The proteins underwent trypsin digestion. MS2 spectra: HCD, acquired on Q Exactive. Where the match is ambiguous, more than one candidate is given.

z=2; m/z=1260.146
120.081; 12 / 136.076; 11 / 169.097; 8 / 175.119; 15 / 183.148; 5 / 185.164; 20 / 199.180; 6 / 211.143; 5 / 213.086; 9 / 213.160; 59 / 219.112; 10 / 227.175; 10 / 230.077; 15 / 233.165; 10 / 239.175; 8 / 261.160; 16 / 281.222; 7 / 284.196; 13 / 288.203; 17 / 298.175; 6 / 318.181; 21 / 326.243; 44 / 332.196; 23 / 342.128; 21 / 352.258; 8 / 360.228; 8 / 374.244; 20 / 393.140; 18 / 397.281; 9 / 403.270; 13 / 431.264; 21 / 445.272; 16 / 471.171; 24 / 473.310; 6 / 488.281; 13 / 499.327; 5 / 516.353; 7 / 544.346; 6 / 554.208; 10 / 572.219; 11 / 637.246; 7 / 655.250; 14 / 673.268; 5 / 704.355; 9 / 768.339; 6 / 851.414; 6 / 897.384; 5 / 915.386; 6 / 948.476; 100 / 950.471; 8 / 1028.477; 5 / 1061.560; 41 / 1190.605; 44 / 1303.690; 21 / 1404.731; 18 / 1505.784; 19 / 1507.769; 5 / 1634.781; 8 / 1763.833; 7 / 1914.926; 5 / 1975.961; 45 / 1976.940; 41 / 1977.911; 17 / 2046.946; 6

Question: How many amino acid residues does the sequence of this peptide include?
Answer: 22 residues in total.

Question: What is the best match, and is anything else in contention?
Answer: VLLFAPDEETTIELPFSEAELR, probability 99%

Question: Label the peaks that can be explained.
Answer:
* 948.476 = y8+
* 213.160 = b2+
* 1975.961 = y17+
* 326.243 = b3+
* 1190.605 = y10+
* 1061.560 = y9+
* 471.171 = int. PDEE
* 332.196 = int. LFA
* 1303.690 = y11+
* 342.128 = int. PDE
* 185.164 = a2+
* 374.244 = int. LLF
* 1505.784 = y13+
* 1404.731 = y12+
* 288.203 = y2+
* 261.160 = int. LF
* 175.119 = y1+
* 488.281 = y4+
* 120.081 = F immonium
* 572.219 = int. PDEET
* 219.112 = int. FA
* 233.165 = int. LF-CO
* 227.175 = int. LL
* 213.086 = int. PD
* 704.355 = y6+
* 169.097 = int. AP
* 516.353 = a5+
* 473.310 = b4+
* 544.346 = b5+
* 199.180 = int. LL-CO
* 851.414 = y7+
* 183.148 = int. LP-CO
* 673.268 = int. PDEETT
* 211.143 = int. LP

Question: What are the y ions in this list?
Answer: y1, y2, y4, y6, y7, y8, y9, y10, y11, y12, y13 and y17.

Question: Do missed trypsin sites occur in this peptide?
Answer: None present.